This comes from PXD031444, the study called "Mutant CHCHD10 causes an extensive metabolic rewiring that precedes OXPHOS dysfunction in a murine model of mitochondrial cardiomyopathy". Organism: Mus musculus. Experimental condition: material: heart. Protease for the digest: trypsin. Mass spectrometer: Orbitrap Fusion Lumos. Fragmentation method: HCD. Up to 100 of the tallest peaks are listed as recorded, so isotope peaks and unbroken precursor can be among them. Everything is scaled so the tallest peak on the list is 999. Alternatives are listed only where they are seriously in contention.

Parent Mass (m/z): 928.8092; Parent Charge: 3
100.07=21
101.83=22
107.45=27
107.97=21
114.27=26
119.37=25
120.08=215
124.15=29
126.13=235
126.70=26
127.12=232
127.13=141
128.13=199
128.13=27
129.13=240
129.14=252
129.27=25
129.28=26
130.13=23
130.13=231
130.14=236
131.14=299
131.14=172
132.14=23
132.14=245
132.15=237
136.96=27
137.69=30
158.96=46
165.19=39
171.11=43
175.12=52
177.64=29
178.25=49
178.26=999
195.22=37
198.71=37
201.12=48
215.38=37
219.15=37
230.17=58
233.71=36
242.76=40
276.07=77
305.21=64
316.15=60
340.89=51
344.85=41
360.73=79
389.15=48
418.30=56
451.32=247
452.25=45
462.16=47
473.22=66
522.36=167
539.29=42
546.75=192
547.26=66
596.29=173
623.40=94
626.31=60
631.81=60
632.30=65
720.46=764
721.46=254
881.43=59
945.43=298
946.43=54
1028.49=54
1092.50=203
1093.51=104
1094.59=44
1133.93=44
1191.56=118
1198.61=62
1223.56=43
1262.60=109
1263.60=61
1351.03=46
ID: (tmtpro)-M(ox)SSFGDFVALSDIC(cam)DVPTAK(tmtpro) - 0.99
Formula: C110[13C]14H196N24[15N]4O39S2
Calculated monoisotopic mass: 2783.4007 Da
Bonds covered: 11 of 19
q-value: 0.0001
Source protein: Bifunctional purine biosynthesis protein ATIC (Atic, Q9CWJ9)
Position in protein: 312-331
Measured neutral mass: 2783.406 Da
Stretches of unproven order: F4-D6, L10-I13, C14-V16
Matched peaks:
120.08	immonium F
126.13	reporter
127.12	reporter
127.13	reporter
128.13	reporter
128.13	reporter
129.13	reporter
129.14	reporter
130.13	reporter
130.13	reporter
130.14	reporter
131.14	reporter
131.14	reporter
132.14	reporter
132.14	reporter
132.15	reporter
171.11	int VA
201.12	int LS
276.07	int C(cam)D
305.21	whole tag
316.15	int LSD
360.73	y4++
389.15	int DIC(cam)
451.32	y1
452.25	b1
522.36	y2
623.40	y3
626.31	b3
720.46	y4
721.46	y4 iso1
881.43	b6-CH4SO
945.43	b6
946.43	b6 iso1
1092.50	b7
1093.51	b7 iso1
1094.59	y7
1191.56	b8
1198.61	b9-CH4SO
1262.60	b9
1263.60	b9 iso1